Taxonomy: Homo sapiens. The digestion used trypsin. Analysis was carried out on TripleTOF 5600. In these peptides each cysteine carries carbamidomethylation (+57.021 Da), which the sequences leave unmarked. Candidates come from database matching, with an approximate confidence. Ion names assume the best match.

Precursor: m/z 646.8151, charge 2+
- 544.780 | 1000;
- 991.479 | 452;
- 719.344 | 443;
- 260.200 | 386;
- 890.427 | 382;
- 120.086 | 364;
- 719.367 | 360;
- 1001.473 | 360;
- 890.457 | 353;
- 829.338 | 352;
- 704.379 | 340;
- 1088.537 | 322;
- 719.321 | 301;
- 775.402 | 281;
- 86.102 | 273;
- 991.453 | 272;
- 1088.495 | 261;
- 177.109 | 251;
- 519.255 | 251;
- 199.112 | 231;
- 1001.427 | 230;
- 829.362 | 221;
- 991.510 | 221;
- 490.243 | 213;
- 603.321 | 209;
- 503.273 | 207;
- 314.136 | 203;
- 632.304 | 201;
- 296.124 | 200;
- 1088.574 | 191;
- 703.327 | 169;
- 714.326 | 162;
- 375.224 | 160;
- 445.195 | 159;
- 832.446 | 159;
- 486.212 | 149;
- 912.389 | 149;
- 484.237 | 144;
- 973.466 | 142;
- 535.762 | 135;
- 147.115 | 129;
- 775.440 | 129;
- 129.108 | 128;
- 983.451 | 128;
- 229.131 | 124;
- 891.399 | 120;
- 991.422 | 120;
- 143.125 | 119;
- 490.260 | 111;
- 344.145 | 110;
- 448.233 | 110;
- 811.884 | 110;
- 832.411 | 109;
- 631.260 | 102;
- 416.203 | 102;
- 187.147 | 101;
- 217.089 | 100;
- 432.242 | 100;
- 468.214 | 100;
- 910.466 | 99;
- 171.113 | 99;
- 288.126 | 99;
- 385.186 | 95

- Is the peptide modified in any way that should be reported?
  No, there is none to report.

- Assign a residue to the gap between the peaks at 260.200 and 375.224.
  The match is aspartate (D): gap 115.024, residue mass 115.027.

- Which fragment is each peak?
  y1	147.115
y2	260.200
y3	375.224
y4	490.243
y6	704.379
y8	890.457
y9	991.479
y10	1088.537
y10²⁺	544.780
y9-H2O	973.466
y10-H2O²⁺	535.762
b4-H2O	385.186
int. PTD-H2O	296.124
int. PTD	314.136
int. LDD	344.145
int. TLDD	445.195

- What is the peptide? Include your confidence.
  * GFPTDATLDDIK (prob. 99%)

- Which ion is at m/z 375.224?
  The annotation at m/z 375.224 is y3, which stands for the last 3 residues (DIK), charge 1+.

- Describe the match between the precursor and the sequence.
  Taking 646.8221 as the calculated m/z, the error equals -10.8 ppm.

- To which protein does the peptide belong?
  Lupus La protein (SSB, P05455), residues 117 to 128.

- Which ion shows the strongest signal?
  What appears at m/z 544.780 is y10²⁺, namely the last 10 residues (PTDATLDDIK), charge 2+.